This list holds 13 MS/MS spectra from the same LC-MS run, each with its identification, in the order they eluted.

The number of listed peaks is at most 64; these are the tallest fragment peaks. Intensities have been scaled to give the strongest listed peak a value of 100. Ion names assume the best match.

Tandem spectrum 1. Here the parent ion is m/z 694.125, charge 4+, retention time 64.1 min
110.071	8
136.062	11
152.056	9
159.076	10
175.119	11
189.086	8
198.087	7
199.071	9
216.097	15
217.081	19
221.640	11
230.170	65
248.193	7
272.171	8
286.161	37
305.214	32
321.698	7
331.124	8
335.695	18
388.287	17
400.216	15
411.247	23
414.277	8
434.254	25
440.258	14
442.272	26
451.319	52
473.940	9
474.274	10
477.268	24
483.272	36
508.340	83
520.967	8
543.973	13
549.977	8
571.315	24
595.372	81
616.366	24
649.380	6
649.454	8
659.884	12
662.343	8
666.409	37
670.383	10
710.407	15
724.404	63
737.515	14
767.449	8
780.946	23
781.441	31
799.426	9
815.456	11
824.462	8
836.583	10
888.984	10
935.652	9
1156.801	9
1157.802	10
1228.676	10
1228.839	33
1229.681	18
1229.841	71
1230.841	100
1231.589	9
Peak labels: 110.071: immonium H, 159.076: internal-AS, 189.086: internal-SE-CO, 198.087: internal-NT-H2O, 199.071: internal-SE-H2O, 216.097: internal-NT, 217.081: internal-SE, 221.640: b1 2+, 286.161: b2 2+, 305.214: tag ion, 331.124: internal-SEN, 335.695: b3 2+, 400.216: b4 2+, 411.247: b5 3+, 414.277: a1, 440.258: b6 3+, 442.272: b1, 451.319: y1, 483.272: b7 3+, 508.340: y2, 520.967: b8 3+, 549.977: b9 3+, 571.315: b2, 595.372: y3, 616.366: b5 2+, 649.380: y4-NH3, 659.884: b6 2+, 666.409: y4, 670.383: b3, 724.404: b7 2+, 780.946: b8 2+, 781.441: y5, 799.426: b4, 815.456: b9-H2O 2+, 824.462: b9 2+, 888.984: b10 2+
Best hit: (tmtpro)-HEVEK(tmtpro)SEISENTDASGK(tmtpro) via the M+1 peak, highly likely
PTMs: a TMTpro tag on the N-terminus, a TMTpro tag on K5 and a TMTpro tag on K17; Taxon: Homo sapiens; Residues the ladder does not order: N11-T12

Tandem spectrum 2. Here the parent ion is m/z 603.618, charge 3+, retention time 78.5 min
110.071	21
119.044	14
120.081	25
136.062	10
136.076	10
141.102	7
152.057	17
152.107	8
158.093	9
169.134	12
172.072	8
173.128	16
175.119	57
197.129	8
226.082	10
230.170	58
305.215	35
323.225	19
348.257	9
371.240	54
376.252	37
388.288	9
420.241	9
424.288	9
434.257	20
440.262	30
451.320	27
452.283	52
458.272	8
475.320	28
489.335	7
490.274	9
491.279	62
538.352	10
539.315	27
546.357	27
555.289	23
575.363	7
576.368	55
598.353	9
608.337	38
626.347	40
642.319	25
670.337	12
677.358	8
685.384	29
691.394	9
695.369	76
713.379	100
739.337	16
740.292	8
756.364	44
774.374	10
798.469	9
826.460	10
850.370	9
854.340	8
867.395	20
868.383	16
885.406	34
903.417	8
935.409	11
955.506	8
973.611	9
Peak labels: 120.081: immonium F, 158.093: y1-NH3, 169.134: internal-PV-CO, 175.119: y1, 197.129: internal-PV, 305.215: tag ion, 371.240: y3, 424.288: a1, 440.262: y4-H3PO4, 452.283: b1, 539.315: b2, 555.289: y5-H3PO4, 598.353: a3, 608.337: b3-H2O, 626.347: b3, 642.319: y6-H3PO4, 685.384: a4, 695.369: b4-H2O, 713.379: b4, 740.292: y6, 756.364: y7-H3PO4, 798.469: a5, 826.460: b5, 854.340: y7, 885.406: y8-H3PO4, 955.506: b6
Best hit: (tmtpro)-FSSSIENSDS(ph)PVR, highly likely
PTMs: a TMTpro tag on the N-terminus and phosphorylation on S10; Taxon: Homo sapiens; Residues the ladder does not order: S8-S10, P11-V12

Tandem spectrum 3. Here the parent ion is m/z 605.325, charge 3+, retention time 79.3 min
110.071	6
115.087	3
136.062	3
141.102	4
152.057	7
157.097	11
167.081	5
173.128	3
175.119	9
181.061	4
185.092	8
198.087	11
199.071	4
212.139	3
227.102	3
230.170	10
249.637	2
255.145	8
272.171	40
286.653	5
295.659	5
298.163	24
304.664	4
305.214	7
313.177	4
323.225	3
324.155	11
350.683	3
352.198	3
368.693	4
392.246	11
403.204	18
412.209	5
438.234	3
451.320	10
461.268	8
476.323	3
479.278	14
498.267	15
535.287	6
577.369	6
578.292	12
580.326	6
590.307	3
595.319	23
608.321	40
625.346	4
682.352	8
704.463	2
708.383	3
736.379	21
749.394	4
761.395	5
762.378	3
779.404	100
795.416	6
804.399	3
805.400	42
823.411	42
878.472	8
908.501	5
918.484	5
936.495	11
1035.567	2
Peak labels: 157.097: internal-PS-CO, 167.081: internal-PS-H2O, 175.119: y1, 185.092: internal-PS, 227.102: internal-PE, 249.637: y4 2+, 255.145: y2-NH3, 272.171: y2, 298.163: y5 2+, 305.214: tag ion, 324.155: internal-PPE, 392.246: b1, 461.268: b2-H2O, 479.278: b2, 498.267: y4, 578.292: y5-NH3, 580.326: a3, 590.307: b3-H2O, 595.319: y5, 608.321: b3, 682.352: y6, 708.383: a4, 736.379: b4, 761.395: y7-H2O, 762.378: y7-NH3, 779.404: y7, 795.416: a5, 805.400: b5-H2O, 823.411: b5, 878.472: y8, 908.501: a6, 918.484: b6-H2O, 936.495: b6, 1035.567: b7
Best hit: (tmtpro)-SSEQSLVPSPPEPR, almost certain
PTMs: a TMTpro tag on the N-terminus; Taxon: Homo sapiens; Residues the ladder does not order: P11-E12

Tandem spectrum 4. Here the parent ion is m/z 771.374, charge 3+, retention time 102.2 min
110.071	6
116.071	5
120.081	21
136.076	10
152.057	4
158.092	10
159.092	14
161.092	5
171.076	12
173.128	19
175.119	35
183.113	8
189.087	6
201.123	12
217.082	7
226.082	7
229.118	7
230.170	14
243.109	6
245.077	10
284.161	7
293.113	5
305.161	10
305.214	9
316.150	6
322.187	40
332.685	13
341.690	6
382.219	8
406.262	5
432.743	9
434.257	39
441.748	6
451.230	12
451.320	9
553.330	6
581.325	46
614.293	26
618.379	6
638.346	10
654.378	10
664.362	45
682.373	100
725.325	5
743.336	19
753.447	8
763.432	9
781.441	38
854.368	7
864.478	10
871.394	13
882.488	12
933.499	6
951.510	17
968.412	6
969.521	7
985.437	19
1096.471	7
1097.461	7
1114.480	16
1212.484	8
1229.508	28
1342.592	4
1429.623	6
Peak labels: 120.081: immonium F, 136.076: immonium Y, 158.092: y1-NH3, 161.092: internal-TS-CO, 171.076: internal-TS-H2O, 173.128: internal-TV-CO, 175.119: y1, 183.113: internal-TV-H2O, 189.087: internal-TS, 201.123: internal-TV, 217.082: internal-DE-CO, 229.118: internal-LD, 243.109: internal-NQ, 245.077: internal-DE, 293.113: internal-EY, 305.161: y2-NH3, 305.214: tag ion, 316.150: internal-SLD, 322.187: y2, 406.262: a1, 434.257: b1, 451.230: y3, 553.330: a2, 581.325: b2, 614.293: y4, 654.378: a3, 664.362: b3-H2O, 682.373: b3, 725.325: y5-H2O, 743.336: y5, 753.447: a4, 763.432: b4-H2O, 781.441: b4, 854.368: y6-NH3, 864.478: b5-H2O, 871.394: y6, 882.488: b5, 951.510: b6-H2O, 968.412: y7-NH3, 969.521: b6, 985.437: y7, 1096.471: y8-H2O, 1097.461: y8-NH3, 1114.480: y8, 1212.484: y9-NH3, 1229.508: y9, 1342.592: y10, 1429.623: y11
Best hit: (tmtpro)-EFTVTSLDENQEYEFR via the M+1 peak, almost certain
PTMs: a TMTpro tag on the N-terminus; Taxon: Homo sapiens; Residues the ladder does not order: none

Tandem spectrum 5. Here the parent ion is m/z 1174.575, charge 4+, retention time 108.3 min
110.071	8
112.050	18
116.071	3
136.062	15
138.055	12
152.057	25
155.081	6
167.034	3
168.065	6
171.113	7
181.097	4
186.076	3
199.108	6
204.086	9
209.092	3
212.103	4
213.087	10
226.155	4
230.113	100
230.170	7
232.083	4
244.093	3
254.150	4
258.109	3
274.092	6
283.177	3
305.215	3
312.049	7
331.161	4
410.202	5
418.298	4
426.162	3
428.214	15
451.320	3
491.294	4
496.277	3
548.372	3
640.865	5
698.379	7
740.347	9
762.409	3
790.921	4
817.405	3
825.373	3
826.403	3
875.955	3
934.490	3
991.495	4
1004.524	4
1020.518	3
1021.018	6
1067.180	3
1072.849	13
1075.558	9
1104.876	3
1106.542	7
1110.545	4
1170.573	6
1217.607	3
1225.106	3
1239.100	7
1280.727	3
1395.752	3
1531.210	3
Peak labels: 110.071: immonium H, 155.081: internal-GP, 171.113: internal-LG, 181.097: internal-PT-H2O, 199.108: internal-PT, 212.103: y2-H2O, 213.087: y2-NH3, 230.113: y2, 244.093: internal-DQ, 254.150: internal-PGV, 258.109: internal-AEG, 305.215: tag ion, 331.161: y3, 410.202: y4-H2O, 428.214: y4, 491.294: b1, 496.277: internal-PLGLD, 640.865: b5 2+, 698.379: b6 2+, 762.409: b7 2+, 790.921: b8 2+, 826.403: b17 3+, 875.955: b10-H2O 2+, 934.490: b11 2+, 991.495: b22 3+, 1020.518: b13 2+, 1021.018: b13 2+ isotope, 1072.849: b24 3+, 1106.542: b15 2+, 1110.545: b25 3+, 1170.573: b16 2+, 1239.100: b17 2+, 1280.727: b5, 1395.752: b6
Best hit: (tmtpro)-WQNK(tmtpro)DDQGSTVGN(deam)GDQHPLGLDEDLLGPGVAEGEGAPTPN via the M+1 peak, highly likely
PTMs: a TMTpro tag on the N-terminus, a TMTpro tag on K4 and deamidation on N13; Taxon: Homo sapiens; Residues the ladder does not order: Q2-D5, S9-V11, G12-N13, G14-D15, P18-D22, E23-D24, L26-A36, P39-N40

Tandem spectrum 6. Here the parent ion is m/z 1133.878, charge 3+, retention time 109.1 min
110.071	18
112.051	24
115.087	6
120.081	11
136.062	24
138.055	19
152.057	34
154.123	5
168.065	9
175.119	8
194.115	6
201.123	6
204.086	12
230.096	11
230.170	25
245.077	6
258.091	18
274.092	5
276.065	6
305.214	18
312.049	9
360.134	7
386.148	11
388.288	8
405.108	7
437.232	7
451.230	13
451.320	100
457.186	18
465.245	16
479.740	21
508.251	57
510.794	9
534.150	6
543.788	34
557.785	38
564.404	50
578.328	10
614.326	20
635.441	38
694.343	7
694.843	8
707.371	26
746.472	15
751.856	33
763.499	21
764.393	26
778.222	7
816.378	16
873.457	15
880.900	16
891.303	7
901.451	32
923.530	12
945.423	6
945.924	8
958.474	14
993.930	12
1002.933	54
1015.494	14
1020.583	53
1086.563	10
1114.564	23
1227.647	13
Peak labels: 110.071: immonium H, 120.081: immonium F, 230.096: internal-PC(cam)-CO, 245.077: internal-DE, 258.091: internal-PC(cam), 276.065: internal-C(cam)D, 305.214: tag ion, 360.134: internal-C(cam)QA, 386.148: internal-PC(cam)Q, 405.108: internal-C(cam)DE, 451.230: b5 2+, 451.320: y1, 457.186: internal-PC(cam)QA, 465.245: b1, 479.740: b6 2+, 508.251: b7 2+, 510.794: y6 2+, 534.150: internal-C(cam)DEE, 557.785: b8 2+, 564.404: y2, 578.328: b2, 614.326: b9 2+, 635.441: y3, 694.343: b10 2+, 694.843: b10 2+ isotope, 707.371: b3, 746.472: y4-NH3, 751.856: b11 2+, 763.499: y4, 764.393: b4, 816.378: b12 2+, 873.457: a5, 880.900: b13 2+, 901.451: b5, 923.530: y5, 945.423: b14 2+, 945.924: b14 2+ isotope, 958.474: b6, 993.930: b15-H2O 2+, 1002.933: b15 2+, 1015.494: b7, 1020.583: y6, 1086.563: a8, 1114.564: b8, 1227.647: b9
Best hit: (tmtpro)-C(cam)LEGHGGVLC(cam)DEEEDLFN(deam)PC(cam)QAIK(tmtpro), highly likely; alternatively (tmtpro)-C(cam)LEGHGGVLC(cam)DEEEDLFNPC(cam)QAIK(tmtpro) via the M+1 peak, less likely
PTMs: a TMTpro tag on the N-terminus, carbamidomethylation on C1, carbamidomethylation on C10, deamidation on N18, carbamidomethylation on C20 and a TMTpro tag on K24; Taxon: Homo sapiens; Residues the ladder does not order: L16-N18

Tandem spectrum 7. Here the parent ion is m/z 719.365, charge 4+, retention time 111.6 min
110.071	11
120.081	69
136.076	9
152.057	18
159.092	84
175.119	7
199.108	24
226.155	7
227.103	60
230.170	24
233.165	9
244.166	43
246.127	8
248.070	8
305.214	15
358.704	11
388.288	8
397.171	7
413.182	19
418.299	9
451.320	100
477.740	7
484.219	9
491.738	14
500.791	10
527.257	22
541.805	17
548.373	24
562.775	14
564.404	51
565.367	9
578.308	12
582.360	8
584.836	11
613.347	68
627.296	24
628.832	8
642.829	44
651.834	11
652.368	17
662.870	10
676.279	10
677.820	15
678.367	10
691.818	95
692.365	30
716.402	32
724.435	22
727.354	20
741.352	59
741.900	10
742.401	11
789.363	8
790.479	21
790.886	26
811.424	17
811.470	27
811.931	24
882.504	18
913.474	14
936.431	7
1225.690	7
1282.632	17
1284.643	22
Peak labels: 159.092: immonium W, 199.108: internal-PE-CO, 227.103: internal-PE, 248.070: internal-SC(cam), 305.214: tag ion, 358.704: b4-H3PO4 2+, 413.182: internal-PEW, 451.320: y1, 484.219: internal-PEWA, 491.738: b6 2+, 527.257: b7 2+, 562.775: b8 2+, 564.404: y2, 578.308: b9-H3PO4 2+, 627.296: b9 2+, 642.829: b10-H3PO4 2+, 691.818: b10 2+, 692.365: b11-H3PO4 2+, 716.402: b4-H3PO4, 724.435: y3, 741.352: b11 2+, 741.900: b12-H3PO4 2+, 742.401: b12-H3PO4 2+ isotope, 790.886: b12 2+, 811.470: y4, 882.504: y5, 1284.643: b10-H3PO4
Best hit: (tmtpro)-DRAS(ph)PAAAEEVVPEWASC(cam)LK(tmtpro), highly likely
PTMs: a TMTpro tag on the N-terminus, phosphorylation on S4, carbamidomethylation on C18 and a TMTpro tag on K20; Taxon: Homo sapiens; Residues the ladder does not order: D1-A6, P13-W15

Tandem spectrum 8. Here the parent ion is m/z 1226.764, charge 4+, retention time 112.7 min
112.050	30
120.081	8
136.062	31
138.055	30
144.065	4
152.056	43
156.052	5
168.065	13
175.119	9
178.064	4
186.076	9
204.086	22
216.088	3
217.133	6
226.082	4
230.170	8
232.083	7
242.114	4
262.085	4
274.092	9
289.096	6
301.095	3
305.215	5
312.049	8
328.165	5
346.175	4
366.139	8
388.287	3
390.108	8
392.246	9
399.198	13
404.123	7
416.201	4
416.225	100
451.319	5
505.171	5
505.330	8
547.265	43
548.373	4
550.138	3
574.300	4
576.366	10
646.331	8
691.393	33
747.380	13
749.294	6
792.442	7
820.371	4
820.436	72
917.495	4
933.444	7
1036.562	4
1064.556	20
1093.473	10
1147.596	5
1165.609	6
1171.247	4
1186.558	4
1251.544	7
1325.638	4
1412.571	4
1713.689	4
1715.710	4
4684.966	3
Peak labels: 120.081: immonium F, 175.119: y1, 242.114: internal-PGS, 262.085: internal-TC(cam), 289.096: internal-C(cam)Q, 305.215: tag ion, 328.165: internal-PFT-H2O, 346.175: internal-PFT, 390.108: internal-C(cam)ND, 392.246: b1, 399.198: y4-NH3, 404.123: internal-C(cam)QD, 416.225: y4, 505.171: internal-TC(cam)QD, 505.330: b2, 547.265: y5, 548.373: a3, 550.138: internal-C(cam)NDC(cam), 576.366: b3, 646.331: y6, 691.393: b4, 747.380: y7, 749.294: internal-PFTC(cam)QD, 792.442: a5, 820.436: b5, 917.495: b6, 933.444: y9, 1036.562: a7, 1064.556: b7, 1093.473: y10, 1147.596: b8-H2O, 1165.609: b8, 1251.544: y12, 1325.638: b9, 1713.689: y16
Best hit: (tmtpro)-SLADEPFTC(cam)QDSELLC(cam)NDC(cam)YC(cam)SAFSSQC(cam)SAC(cam)GETVMPGSR via the M+3 peak, highly likely
PTMs: a TMTpro tag on the N-terminus, carbamidomethylation on C9, carbamidomethylation on C16, carbamidomethylation on C19, carbamidomethylation on C21, carbamidomethylation on C28 and carbamidomethylation on C31; Taxon: Homo sapiens; Residues the ladder does not order: Q10-F24, S25-C28, S29-A30, G32-E33, P37-S39

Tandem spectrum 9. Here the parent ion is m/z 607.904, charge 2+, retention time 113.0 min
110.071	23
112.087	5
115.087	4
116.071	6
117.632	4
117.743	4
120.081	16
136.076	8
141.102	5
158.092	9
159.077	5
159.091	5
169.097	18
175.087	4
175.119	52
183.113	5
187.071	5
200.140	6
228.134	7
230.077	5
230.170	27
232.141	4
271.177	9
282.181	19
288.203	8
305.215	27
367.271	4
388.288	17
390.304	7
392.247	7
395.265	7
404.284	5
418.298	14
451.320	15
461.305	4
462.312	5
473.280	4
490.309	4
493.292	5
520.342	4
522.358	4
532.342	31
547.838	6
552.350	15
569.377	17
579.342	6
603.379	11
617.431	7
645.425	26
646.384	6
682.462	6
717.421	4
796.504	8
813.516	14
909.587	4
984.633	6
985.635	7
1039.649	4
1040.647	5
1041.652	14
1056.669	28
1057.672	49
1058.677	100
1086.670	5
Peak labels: 112.087: immonium R-NH3, 158.092: y1-NH3, 175.119: y1, 271.177: y2-NH3, 282.181: internal-IPA, 288.203: y2, 305.215: tag ion, 390.304: a1, 395.265: internal-IPAI, 418.298: b1, 532.342: b2, 552.350: y5-NH3, 569.377: y5, 617.431: a3, 645.425: b3, 682.462: y6, 796.504: y7, 813.516: b5
Best hit: (tmtpro)-LNIPAILR via the M+1 peak, almost certain
PTMs: a TMTpro tag on the N-terminus; Taxon: Homo sapiens; Residues the ladder does not order: P4-A5

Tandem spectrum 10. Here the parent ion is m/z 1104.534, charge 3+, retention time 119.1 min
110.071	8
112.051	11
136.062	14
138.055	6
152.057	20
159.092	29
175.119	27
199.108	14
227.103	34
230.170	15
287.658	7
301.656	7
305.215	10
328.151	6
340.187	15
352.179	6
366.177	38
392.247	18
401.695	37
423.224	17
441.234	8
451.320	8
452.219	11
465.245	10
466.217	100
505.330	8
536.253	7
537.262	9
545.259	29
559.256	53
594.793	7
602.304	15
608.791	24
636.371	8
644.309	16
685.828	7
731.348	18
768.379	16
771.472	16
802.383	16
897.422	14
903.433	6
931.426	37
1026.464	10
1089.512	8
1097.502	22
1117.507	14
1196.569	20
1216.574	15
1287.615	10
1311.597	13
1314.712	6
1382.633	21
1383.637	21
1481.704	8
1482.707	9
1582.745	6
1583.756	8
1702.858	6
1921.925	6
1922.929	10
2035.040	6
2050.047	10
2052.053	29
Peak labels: 110.071: immonium H, 159.092: immonium W, 175.119: y1, 199.108: internal-TP, 227.103: internal-PE, 301.656: b2 2+, 305.215: tag ion, 328.151: internal-TPE, 340.187: internal-PEL, 366.177: b3 2+, 401.695: b4 2+, 441.234: internal-TPEL, 465.245: b1, 466.217: b5 2+, 559.256: b6 2+, 602.304: b2, 608.791: b7 2+, 644.309: b8 2+, 685.828: b9-H2O 2+, 731.348: b3, 768.379: y6, 802.383: b4, 897.422: y7, 903.433: a5, 931.426: b5, 1026.464: y8, 1089.512: a6, 1097.502: y9, 1117.507: b6, 1196.569: y10, 1216.574: b7, 1287.615: b8, 1311.597: y11, 1382.633: y12, 1383.637: y12 isotope, 1481.704: y13, 1482.707: y13 isotope, 1582.745: y14, 1583.756: y14 isotope, 1921.925: y17, 1922.929: y17 isotope
Best hit: (tmtpro)-C(cam)HEAEWVATPELTVADVAEEGNFQFR via the M+2 peak, almost certain
PTMs: a TMTpro tag on the N-terminus and carbamidomethylation on C1; Taxon: Homo sapiens; Residues the ladder does not order: P10-L12, G21-F25

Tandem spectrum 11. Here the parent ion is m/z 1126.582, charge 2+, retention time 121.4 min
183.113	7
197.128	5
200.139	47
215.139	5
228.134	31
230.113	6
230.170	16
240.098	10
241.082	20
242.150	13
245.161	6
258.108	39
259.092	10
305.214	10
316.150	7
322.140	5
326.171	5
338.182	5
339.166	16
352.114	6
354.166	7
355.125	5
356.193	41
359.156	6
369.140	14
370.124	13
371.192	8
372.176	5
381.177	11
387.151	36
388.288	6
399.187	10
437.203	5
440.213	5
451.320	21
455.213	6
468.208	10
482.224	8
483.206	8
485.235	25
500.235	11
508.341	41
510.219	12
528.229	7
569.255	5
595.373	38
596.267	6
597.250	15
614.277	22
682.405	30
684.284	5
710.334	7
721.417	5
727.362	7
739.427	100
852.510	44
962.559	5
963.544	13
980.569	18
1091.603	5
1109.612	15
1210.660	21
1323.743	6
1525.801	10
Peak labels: 197.128: internal-LT-H2O, 200.139: a2, 215.139: internal-LT, 228.134: b2, 230.113: internal-QE-CO, 240.098: internal-QE-H2O, 241.082: internal-EE-H2O, 242.150: internal-LQ, 258.108: internal-QE, 259.092: internal-EE, 305.214: tag ion, 316.150: internal-ISD, 338.182: b3-H2O, 339.166: b3-NH3, 354.166: internal-EEI-H2O, 356.193: b3, 359.156: internal-TEQ, 369.140: internal-QEE-H2O, 371.192: internal-LQE, 372.176: internal-EEI, 387.151: internal-QEE, 451.320: y1, 468.208: b4-NH3, 485.235: b4, 500.235: internal-LQEE, 508.341: y2, 595.373: y3, 596.267: b5-H2O, 597.250: b5-NH3, 614.277: b5, 682.405: y4, 710.334: b6-NH3, 721.417: y5-H2O, 727.362: b6, 739.427: y5, 852.510: y6, 962.559: y7-H2O, 963.544: y7-NH3, 980.569: y7, 1091.603: y8-H2O, 1109.612: y8, 1210.660: y9, 1323.743: y10, 1525.801: y12
Best hit: NLQEEISDLTEQLGSSGK(tmtpro), almost certain
PTMs: a TMTpro tag on K18; Taxon: Homo sapiens; Residues the ladder does not order: N1-L2, S7-D8

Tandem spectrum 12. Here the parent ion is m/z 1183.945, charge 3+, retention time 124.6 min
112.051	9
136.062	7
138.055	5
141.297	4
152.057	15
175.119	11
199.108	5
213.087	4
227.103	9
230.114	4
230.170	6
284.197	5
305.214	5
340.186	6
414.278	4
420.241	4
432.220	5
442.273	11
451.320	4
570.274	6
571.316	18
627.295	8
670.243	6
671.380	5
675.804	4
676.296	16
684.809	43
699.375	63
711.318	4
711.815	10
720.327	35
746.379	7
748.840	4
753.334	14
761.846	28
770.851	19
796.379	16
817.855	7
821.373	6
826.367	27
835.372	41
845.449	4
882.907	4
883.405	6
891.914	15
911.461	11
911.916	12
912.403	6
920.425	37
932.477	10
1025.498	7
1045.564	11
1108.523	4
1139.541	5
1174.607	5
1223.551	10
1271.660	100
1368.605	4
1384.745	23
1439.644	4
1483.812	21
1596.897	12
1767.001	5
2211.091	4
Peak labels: 175.119: y1, 199.108: internal-PE-CO, 213.087: internal-PD, 227.103: internal-PE, 284.197: internal-LGI, 305.214: tag ion, 340.186: internal-IPE, 414.278: a1, 432.220: y4, 442.273: b1, 570.274: b7 2+, 571.316: b2, 627.295: b8 2+, 670.243: internal-PDNNND, 671.380: a3, 675.804: b9-H2O 2+, 676.296: b9-NH3 2+, 684.809: b9 2+, 699.375: b3, 711.318: b10-H2O 2+, 711.815: b10-NH3 2+, 720.327: b10 2+, 746.379: y7, 761.846: b11-H2O 2+, 770.851: b11 2+, 826.367: b12-H2O 2+, 835.372: b12 2+, 845.449: y8, 882.907: b13-H2O 2+, 883.405: b13-NH3 2+, 891.914: b13 2+, 911.461: b5, 911.916: b14-NH3 2+, 920.425: b14 2+, 932.477: y9, 1025.498: b6, 1045.564: y10, 1139.541: b7, 1174.607: y11, 1271.660: y12, 1368.605: b9, 1384.745: y13, 1439.644: b10, 1483.812: y14, 1596.897: y15, 1767.001: y17
Best hit: (tmtpro)-HEQPDNNNDATELGILVIPEISVTNVAGER via the M+1 peak, almost certain
PTMs: a TMTpro tag on the N-terminus; Taxon: Homo sapiens; Residues the ladder does not order: P4-D5, T24-V26, A27-E29

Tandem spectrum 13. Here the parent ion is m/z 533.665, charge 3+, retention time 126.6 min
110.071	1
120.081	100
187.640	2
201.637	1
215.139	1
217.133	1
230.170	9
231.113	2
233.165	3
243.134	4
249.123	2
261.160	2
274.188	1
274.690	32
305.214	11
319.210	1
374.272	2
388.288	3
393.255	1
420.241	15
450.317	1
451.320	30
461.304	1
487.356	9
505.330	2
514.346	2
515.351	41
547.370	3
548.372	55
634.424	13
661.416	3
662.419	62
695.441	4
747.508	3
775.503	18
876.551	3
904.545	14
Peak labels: 120.081: immonium F, 215.139: internal-LE-CO, 233.165: internal-LF-CO, 243.134: internal-LE, 261.160: internal-LF, 274.690: y2 2+, 305.214: tag ion, 374.272: a1, 451.320: y1, 487.356: a2, 515.351: b2, 548.372: y2, 634.424: a3, 662.419: b3, 695.441: y3, 747.508: a4, 775.503: b4, 876.551: a5, 904.545: b5
Best hit: (tmtpro)-PLFLEFPK(tmtpro), almost certain
PTMs: a TMTpro tag on the N-terminus and a TMTpro tag on K8; Taxon: Homo sapiens; Residues the ladder does not order: P1-L2

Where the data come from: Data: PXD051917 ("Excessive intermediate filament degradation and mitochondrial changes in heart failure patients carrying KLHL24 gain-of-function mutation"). Species of origin: Homo sapiens. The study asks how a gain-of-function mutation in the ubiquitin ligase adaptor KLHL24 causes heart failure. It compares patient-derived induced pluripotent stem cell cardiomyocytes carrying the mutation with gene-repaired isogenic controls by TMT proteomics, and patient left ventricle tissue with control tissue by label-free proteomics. The protease used was trypsin. Which instrument and fragmentation? Orbitrap Exploris 480 and HCD.